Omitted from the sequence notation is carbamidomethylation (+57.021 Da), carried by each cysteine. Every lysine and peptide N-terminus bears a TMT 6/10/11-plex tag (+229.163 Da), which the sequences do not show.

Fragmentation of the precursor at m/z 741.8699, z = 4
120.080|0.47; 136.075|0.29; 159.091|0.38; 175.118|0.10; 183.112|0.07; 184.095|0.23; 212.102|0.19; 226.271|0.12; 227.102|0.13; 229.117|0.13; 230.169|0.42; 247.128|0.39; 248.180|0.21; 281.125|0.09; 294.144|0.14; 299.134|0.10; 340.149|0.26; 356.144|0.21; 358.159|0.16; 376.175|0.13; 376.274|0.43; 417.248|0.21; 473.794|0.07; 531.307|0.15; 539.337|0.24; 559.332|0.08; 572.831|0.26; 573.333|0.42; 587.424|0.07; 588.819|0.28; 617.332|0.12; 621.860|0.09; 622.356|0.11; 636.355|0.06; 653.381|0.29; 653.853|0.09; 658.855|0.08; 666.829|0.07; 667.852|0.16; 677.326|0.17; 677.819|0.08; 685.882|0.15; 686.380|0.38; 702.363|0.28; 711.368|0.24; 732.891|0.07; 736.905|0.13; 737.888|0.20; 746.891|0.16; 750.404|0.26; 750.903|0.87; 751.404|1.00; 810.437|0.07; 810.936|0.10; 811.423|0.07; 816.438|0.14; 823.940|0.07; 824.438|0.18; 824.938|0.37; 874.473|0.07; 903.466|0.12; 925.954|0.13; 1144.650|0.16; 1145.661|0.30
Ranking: {"KMDIDDGTSAWGDPNSYNYK": "confident, 99%"}
Mods: only the fixed ones | Molecular formula: C122[13C]12H201N28[15N]3O42S | Taxon: Homo sapiens | Neutral mass: 2963.450 Da | Order not fixed by the main ion series: M2-D3, W11-D13, P14-N15
Fragment matches:
120.080|0.47 none; 136.075|0.29 imm(Y); 159.091|0.38 imm(W); 175.118|0.10 none; 183.112|0.07 none; 184.095|0.23 none; 212.102|0.19 none; 226.271|0.12 none; 227.102|0.13 none; 229.117|0.13 none; 230.169|0.42 whole tag; 247.128|0.39 none; 248.180|0.21 none; 281.125|0.09 PNS-H2O internal; 294.144|0.14 none; 299.134|0.10 PNS internal; 340.149|0.26 none; 356.144|0.21 none; 358.159|0.16 none; 376.175|0.13 none; 376.274|0.43 y1; 417.248|0.21 b3++; 473.794|0.07 b4++; 531.307|0.15 b5++; 539.337|0.24 y2; 559.332|0.08 none; 572.831|0.26 none; 573.333|0.42 none; 587.424|0.07 b1; 588.819|0.28 b6++; 617.332|0.12 b7++; 621.860|0.09 none; 622.356|0.11 none; 636.355|0.06 y3-NH3; 653.381|0.29 y3; 653.853|0.09 none; 658.855|0.08 b8-H2O++; 666.829|0.07 none; 667.852|0.16 b8++; 677.326|0.17 none; 677.819|0.08 none; 685.882|0.15 none; 686.380|0.38 none; 702.363|0.28 b9-H2O++; 711.368|0.24 b9++; 732.891|0.07 none; 736.905|0.13 none; 737.888|0.20 b10-H2O++; 746.891|0.16 b10++; 750.404|0.26 none; 750.903|0.87 none; 751.404|1.00 none; 810.437|0.07 none; 810.936|0.10 none; 811.423|0.07 none; 816.438|0.14 y4; 823.940|0.07 none; 824.438|0.18 none; 824.938|0.37 none; 874.473|0.07 none; 903.466|0.12 y5; 925.954|0.13 b13++; 1144.650|0.16 none; 1145.661|0.30 none

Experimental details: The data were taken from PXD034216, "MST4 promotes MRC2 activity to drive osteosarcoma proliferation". Sample: Homo sapiens. Cell pellets lysed in SDT buffer, FASP trypsin digestion, TMT 6-plex labelling, high-pH reverse-phase fractionation, nanoLC C18 separation, Orbitrap data-dependent top10 HCD acquisition in positive mode. Experimental condition: strain: SaOS-2; material: osteosarcoma cells; tmt mix: MST4 overexpression and empty vector control, three replicates each. Digestion protease: trypsin. Instrument: Orbitrap Fusion; fragmentation: HCD.